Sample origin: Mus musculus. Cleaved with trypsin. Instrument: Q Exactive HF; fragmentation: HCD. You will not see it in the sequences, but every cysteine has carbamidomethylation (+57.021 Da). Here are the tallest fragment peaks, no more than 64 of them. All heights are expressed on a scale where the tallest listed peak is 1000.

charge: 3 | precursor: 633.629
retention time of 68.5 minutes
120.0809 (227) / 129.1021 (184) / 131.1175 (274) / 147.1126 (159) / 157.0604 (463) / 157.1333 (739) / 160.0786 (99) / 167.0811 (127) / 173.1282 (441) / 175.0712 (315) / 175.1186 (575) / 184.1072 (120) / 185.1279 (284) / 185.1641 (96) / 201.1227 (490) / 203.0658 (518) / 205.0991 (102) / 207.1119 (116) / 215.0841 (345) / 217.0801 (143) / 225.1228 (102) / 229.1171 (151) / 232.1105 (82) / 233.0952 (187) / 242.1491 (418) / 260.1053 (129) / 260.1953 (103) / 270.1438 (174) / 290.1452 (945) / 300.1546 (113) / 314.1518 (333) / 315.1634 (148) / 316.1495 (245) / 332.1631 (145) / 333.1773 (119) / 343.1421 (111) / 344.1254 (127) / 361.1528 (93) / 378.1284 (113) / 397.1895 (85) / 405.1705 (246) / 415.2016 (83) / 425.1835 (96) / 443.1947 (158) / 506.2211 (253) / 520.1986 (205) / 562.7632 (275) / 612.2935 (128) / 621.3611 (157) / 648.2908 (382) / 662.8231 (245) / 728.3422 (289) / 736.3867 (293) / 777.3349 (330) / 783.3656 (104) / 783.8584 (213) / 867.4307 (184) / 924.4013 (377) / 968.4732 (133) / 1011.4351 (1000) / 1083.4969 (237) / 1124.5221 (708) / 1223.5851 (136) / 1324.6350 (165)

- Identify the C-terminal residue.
  Arginine (R)

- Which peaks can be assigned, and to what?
  y1 = 175.1186, y2 = 290.1452, y3 = 405.1705, y4 = 520.1986, y5 = 648.2908, y6 = 777.3349, y7 = 924.4013, y8 = 1011.4351, y8(2+) = 506.2211, y9 = 1124.5221, y9(2+) = 562.7632, y10 = 1223.5851, y10(2+) = 612.2935, y11 = 1324.6350, y11(2+) = 662.8231, y12(2+) = 728.3422, b2 = 203.0658, b3 = 316.1495, y13-H2O(2+) = 783.3656, y13-NH3(2+) = 783.8584, a2 = 175.0712, int TV-CO = 173.1282, int TV = 201.1227, int MT-CO = 205.0991, int MT-H2O = 215.0841, int DL = 229.1171, int QM-CO = 232.1105, int MT = 233.0952, int LQ = 242.1491, int QM = 260.1053, int MTV-H2O = 314.1518, int MTV = 332.1631, int QMT-H2O = 343.1421, int QMT = 361.1528, immonium F = 120.0809

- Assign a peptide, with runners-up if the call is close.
  SDLQMTVLSFEKDDDR - confident

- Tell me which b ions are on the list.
  b2 and b3.

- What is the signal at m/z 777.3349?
  mz=777.3349; ion=y6; description=the last 6 residues (EKDDDR), charge 1+

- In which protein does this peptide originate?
  Ubiquitin-like modifier-activating enzyme 6 (Uba6, Q8C7R4), residues 840 to 855.